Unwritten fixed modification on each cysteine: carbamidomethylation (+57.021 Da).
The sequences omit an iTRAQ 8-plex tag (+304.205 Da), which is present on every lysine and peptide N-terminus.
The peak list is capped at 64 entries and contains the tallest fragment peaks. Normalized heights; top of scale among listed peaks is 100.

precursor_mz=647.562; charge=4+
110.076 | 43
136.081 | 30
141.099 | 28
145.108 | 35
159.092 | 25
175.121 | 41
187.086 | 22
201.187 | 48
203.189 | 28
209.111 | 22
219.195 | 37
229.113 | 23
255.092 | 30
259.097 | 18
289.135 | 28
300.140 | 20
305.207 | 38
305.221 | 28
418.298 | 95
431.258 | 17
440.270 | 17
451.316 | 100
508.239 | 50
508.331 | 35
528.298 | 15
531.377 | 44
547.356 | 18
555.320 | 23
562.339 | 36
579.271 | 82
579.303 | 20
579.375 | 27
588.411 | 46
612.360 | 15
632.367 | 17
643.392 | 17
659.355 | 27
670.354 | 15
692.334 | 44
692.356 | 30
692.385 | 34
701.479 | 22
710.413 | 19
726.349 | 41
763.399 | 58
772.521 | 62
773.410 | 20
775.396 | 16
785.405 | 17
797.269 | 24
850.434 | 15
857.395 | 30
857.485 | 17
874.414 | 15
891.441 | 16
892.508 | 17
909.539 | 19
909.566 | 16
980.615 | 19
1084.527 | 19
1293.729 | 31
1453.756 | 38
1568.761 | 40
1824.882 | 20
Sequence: LLGIAHAENDDDQQAIAAMMR
ID confidence: confident
Lower-ranked matches: none
Modifications: only the fixed ones
Chemical formula: C101[13C]7H179N32[15N]O36S2
Precursor neutral mass: 2586.219 Da
Residues whose order the peaks leave open: E8-N9, A18-M20
Fragment assignments:
  175.121 y1
  508.239 y4
  579.271 y5
  692.356 y6
  763.399 y7
  891.441 y8
  418.298 b1
  531.377 b2
  588.411 b3
  701.479 b4
  772.521 b5
  909.566 b6
  980.615 b7
  612.360 b9(2+)
  1453.756 b11
  1568.761 b12
  1824.882 b14
  289.135 y2-17
  874.414 y8-17

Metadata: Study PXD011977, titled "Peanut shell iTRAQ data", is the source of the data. Taxon: Arachis hypogaea. Conditions of this sample: run type: fraction series; material: shell; extract: high-pH reversed-phase peptide fraction; itraq channels: mixed treatment conditions. Protein cleavage by trypsin. Recorded on TripleTOF 5600.